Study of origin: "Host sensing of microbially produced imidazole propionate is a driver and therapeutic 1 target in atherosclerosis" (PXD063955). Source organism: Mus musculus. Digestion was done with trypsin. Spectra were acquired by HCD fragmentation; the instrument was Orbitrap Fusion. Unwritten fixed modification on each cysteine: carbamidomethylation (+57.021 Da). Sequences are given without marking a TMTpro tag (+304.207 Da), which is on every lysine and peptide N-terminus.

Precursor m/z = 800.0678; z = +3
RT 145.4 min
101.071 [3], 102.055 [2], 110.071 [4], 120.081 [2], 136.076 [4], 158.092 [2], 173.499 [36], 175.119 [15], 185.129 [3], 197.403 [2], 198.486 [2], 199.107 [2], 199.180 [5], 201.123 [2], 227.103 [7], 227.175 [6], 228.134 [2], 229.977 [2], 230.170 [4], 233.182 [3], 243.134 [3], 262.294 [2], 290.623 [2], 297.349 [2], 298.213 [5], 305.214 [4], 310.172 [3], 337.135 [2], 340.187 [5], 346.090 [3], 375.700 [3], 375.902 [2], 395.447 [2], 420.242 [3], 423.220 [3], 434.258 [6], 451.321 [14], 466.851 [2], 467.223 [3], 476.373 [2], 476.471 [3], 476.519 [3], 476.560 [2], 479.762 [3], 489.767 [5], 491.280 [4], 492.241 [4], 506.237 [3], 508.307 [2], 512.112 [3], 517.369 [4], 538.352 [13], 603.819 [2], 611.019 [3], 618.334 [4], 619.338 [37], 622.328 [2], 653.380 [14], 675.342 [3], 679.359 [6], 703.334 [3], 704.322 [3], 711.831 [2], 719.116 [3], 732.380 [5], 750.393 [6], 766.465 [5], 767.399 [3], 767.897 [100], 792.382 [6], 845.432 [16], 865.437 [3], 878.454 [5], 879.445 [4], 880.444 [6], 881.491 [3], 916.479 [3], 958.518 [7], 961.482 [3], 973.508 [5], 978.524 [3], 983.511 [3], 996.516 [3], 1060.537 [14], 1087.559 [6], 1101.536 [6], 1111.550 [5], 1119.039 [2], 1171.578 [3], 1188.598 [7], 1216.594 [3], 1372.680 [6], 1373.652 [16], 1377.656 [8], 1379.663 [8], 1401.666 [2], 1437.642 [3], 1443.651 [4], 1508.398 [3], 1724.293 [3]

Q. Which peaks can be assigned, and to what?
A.
101.071  imm(Q)
102.055  imm(E)
305.214  cleaved tag
340.187  int. PQ(deam)L
346.090  int. DDD
420.242  b1
451.321  y1
491.280  b2
538.352  y2
619.338  b3
653.380  y3
711.831  y10-H2O^2+
766.465  y4
845.432  b5
881.491  y5
958.518  b6
996.516  y6
1087.559  b7
1111.550  y7
1216.594  b8

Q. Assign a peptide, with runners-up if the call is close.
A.
* DAQPQ(deam)LEEADDDLDSK	95%